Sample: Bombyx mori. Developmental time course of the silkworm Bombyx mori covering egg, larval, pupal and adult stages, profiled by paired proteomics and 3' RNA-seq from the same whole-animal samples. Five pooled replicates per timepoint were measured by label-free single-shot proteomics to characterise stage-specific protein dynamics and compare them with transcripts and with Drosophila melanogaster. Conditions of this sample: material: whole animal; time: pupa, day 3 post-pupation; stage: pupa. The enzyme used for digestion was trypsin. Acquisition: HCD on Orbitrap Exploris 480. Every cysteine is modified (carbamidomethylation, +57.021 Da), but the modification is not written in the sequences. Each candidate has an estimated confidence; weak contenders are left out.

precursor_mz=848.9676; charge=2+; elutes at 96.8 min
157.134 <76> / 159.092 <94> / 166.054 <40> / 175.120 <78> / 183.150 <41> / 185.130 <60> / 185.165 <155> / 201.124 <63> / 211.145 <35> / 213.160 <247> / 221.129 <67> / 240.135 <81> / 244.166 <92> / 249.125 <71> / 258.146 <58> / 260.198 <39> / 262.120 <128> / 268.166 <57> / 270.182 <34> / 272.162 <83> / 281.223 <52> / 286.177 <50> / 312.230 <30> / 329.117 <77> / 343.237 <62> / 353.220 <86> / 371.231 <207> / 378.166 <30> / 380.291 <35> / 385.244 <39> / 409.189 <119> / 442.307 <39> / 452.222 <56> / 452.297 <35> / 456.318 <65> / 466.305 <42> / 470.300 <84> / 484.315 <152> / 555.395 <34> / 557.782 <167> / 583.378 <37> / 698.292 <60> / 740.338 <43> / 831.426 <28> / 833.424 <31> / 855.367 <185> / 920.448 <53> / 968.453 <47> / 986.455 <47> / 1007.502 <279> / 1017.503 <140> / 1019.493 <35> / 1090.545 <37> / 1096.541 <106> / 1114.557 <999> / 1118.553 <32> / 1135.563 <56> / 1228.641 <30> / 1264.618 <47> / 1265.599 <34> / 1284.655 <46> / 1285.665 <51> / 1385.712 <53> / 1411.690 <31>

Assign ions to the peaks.
260.198 -> y2 +LK, 833.424 -> y7, 920.448 -> y8 +S, 1017.503 -> y9 +P, 1114.557 -> y10 +P, 557.782 -> y10++, 1284.655 -> y12 +GL, 1385.712 -> y13 +T, 213.160 -> b2 +VL, 312.230 -> b3 +V, 470.300 -> b5 +TG, 583.378 -> b6 +L, 1096.541 -> y10-H2O, 185.165 -> a2, 442.307 -> a5, 183.150 -> internal LP-CO, 201.124 -> internal VT, 211.145 -> internal LP, 240.135 -> internal VTG-H2O, 258.146 -> internal VTG, 268.166 -> internal GLP, 272.162 -> internal TGL, 371.231 -> internal LVTG, 159.092 -> imm. W, 1285.665 -> y12 M+1

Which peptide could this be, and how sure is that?
VLVTGLPPSGSWQDLK - 99%

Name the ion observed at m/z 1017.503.
That's y9 at m/z 1017.503, in other words the last 9 residues (PSGSWQDLK), charge 1+.

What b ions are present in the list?
b2, b3, b5 and b6.

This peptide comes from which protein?
RRM domain-containing protein (A0A8R2GAW3), residues 120 to 135.